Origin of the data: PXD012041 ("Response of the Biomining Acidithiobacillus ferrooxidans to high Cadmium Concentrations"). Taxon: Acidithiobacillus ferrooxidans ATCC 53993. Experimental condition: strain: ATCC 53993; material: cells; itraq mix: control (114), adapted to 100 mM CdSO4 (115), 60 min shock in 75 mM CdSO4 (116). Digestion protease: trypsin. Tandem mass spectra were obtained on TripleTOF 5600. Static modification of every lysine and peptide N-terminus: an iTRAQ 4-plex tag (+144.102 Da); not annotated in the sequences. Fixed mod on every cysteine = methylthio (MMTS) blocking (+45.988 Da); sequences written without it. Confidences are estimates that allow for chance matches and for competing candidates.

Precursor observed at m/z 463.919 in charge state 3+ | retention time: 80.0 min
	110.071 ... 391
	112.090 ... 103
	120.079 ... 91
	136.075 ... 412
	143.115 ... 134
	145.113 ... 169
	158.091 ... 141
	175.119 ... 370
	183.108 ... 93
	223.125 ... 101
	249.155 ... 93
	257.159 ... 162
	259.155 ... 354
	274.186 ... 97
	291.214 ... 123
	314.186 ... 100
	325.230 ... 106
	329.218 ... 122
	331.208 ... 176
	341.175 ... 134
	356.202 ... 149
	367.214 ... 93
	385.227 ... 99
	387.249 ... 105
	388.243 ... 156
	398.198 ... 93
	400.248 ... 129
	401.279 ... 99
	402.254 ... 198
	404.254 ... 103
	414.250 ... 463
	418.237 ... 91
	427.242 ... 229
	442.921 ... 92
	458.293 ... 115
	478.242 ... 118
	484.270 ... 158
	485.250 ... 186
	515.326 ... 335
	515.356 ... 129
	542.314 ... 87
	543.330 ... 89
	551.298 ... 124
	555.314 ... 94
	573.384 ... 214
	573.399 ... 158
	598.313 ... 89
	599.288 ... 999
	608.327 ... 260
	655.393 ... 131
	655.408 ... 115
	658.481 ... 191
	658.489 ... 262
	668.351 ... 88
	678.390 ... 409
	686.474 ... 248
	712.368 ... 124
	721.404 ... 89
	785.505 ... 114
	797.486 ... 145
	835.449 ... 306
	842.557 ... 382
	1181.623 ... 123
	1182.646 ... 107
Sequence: GGPAGDLYIQVR - confident, 99%
Formula: C59[13C]3H100N17[15N]O18 | Bonds covered: 10 of 11 | Protein match: Chaperone protein DnaJ (dnaJ, B5ENA2) | Organism: Acidithiobacillus ferrooxidans | Stretches of unproven order: G1-G2
Matched peaks: 136.075 is Y immonium, 158.091 is y1-NH3, 175.119 is y1, 257.159 is y2-NH3, 259.155 is b2, 274.186 is y2, 356.202 is b3, 402.254 is y3, 427.242 is b4, 484.270 is b5, 515.326 is y4, 599.288 is b6, 678.390 is y5, 712.368 is b7